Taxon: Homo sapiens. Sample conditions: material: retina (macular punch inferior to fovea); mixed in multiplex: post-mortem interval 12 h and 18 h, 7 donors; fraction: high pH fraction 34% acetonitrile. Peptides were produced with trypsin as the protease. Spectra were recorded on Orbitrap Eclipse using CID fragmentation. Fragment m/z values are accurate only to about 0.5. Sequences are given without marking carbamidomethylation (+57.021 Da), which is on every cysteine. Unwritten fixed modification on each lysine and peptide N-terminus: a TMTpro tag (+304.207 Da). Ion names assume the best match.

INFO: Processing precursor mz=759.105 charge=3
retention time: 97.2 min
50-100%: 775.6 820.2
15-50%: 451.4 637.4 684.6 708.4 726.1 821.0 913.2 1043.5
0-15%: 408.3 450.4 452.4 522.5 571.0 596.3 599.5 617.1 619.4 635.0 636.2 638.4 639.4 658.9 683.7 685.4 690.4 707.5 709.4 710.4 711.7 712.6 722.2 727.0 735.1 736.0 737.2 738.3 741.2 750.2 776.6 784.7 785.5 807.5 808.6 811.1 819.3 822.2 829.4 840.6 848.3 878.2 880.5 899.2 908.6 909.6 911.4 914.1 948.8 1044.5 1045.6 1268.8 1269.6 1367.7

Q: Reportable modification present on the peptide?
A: Nope.

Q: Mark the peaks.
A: {"451.4": "y1", "637.4": "y2", "708.4": "y3", "807.5": "y4", "908.6": "y5", "617.1": "y9 2+", "1043.5": "b6", "599.5": "b8 2+", "635.0": "b9 2+", "1367.7": "b10", "684.6": "b10 2+", "735.1": "b11 2+", "784.7": "b12 2+", "820.2": "b13 2+", "913.2": "b14 2+", "726.1": "b11-H2O 2+", "775.6": "b12-H2O 2+", "452.4": "y1 isotope", "638.4": "y2 isotope", "709.4": "y3 isotope", "808.6": "y4 isotope", "909.6": "y5 isotope", "1044.5": "b6 isotope"}

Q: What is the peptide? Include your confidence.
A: LISDFYPGAVTVAWK (prob. 0.99)

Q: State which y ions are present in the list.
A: y1, y2, y3, y4, y5 and y9.

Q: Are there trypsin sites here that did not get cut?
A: Missed cleavages: none.

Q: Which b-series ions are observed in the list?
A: b6, b8, b9, b10, b11, b12, b13 and b14.